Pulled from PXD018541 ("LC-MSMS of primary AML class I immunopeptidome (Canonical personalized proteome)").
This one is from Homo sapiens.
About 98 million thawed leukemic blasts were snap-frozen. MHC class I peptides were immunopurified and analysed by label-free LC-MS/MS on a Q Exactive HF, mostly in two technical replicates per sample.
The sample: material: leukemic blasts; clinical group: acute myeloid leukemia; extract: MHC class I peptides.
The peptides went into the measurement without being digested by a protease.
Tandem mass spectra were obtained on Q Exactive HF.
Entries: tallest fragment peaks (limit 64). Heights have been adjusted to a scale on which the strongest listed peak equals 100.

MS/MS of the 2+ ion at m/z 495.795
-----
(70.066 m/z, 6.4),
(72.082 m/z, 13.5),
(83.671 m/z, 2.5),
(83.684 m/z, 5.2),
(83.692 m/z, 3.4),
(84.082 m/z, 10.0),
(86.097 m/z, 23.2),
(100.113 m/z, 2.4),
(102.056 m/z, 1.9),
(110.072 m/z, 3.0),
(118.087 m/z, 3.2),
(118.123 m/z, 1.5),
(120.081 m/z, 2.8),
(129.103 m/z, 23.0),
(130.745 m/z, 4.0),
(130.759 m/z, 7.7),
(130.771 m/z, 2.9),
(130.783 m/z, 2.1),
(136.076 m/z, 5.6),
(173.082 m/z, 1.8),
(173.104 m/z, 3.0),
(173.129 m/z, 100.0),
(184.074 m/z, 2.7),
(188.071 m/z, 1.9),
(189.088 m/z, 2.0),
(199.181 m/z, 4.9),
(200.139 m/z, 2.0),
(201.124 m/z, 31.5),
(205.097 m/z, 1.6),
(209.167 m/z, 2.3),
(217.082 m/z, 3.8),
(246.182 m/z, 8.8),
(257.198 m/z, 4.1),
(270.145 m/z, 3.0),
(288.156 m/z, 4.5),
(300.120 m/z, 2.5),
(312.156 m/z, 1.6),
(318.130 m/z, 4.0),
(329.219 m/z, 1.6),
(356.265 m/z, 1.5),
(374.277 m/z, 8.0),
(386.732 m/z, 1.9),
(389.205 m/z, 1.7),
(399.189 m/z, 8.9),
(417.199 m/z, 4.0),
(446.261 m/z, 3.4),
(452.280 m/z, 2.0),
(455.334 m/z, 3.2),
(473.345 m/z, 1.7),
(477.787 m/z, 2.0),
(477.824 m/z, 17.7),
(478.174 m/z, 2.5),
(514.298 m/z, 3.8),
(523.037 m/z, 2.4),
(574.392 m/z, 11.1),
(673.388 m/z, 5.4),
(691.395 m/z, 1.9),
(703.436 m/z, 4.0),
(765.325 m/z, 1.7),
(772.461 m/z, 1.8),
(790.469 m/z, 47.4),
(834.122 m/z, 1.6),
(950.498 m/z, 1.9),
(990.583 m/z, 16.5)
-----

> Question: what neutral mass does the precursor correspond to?
By the relation M = (m/z − 1.00728) × 2, M is 989.575 Da.

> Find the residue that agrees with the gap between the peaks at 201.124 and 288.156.
Between the peaks lies a gap of 87.032, matching serine (S), for which the residue mass is 87.032.

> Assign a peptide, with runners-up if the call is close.
1) SLSETVKKV, probability 0.99

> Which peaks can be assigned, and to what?
118.087 [y(1)], 246.182 [y(2)], 374.277 [y(3)], 473.345 [y(4)], 574.392 [y(5)], 703.436 [y(6)], 790.469 [y(7)], 452.280 [y(8)(2+)], 201.124 [b(2)], 288.156 [b(3)], 417.199 [b(4)], 356.265 [y(3)-18], 455.334 [y(4)-18], 772.461 [y(7)-18], 386.732 [y(7)-18(2+)], 270.145 [b(3)-18], 399.189 [b(4)-18], 173.129 [a(2)], 389.205 [a(4)], 990.583 [p], 189.088 [internal SE-28], 217.082 [internal SE], 257.198 [internal KK], 300.120 [internal SET-18], 318.130 [internal SET], 329.219 [internal TVK], 72.082 [imm V], 84.082 [imm K-17], 86.097 [imm L/I], 102.056 [imm E]

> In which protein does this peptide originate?
CD109 antigen (CD109, Q6YHK3), residues 1332 to 1340.

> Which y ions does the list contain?
y1, y2, y3, y4, y5, y6, y7 and y8.

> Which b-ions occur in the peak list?
b2, b3 and b4.